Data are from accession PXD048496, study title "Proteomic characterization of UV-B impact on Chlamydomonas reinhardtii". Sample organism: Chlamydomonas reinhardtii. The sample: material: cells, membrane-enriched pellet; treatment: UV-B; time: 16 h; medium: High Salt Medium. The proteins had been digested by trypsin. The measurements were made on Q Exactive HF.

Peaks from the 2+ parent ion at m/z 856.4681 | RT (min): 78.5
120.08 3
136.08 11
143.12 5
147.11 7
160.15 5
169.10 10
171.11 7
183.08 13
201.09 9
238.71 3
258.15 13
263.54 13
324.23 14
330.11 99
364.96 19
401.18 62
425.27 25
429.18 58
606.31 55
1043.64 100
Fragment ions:
mz,ion
147.11,y1
606.31,y5
330.11,b3
429.18,b4
258.15,y2-NH3
401.18,a4
143.12,internal AV-CO
171.11,internal AV
324.23,internal PLL
Leading candidate: [-17.0265]-QM[+15.9949]AVIQPLLLTETQK 90%
PTMs: cyclisation to pyroglutamate on the N-terminus and oxidation on M2 | Calculated mass: 1710.9226 Da | Matched intensity: 60% | Cleavages seen: 4 of 14 | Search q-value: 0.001 | Protein: Uncharacterized protein (CHLRE_06g278211v5, A8J8Z0) | Residues: 127-141 | Protein's organism: Chlamydomonas reinhardtii | Measured neutral mass: 1710.922 Da | Residues whose order the peaks leave open: Q1-A3, I5-L10, T11-Q14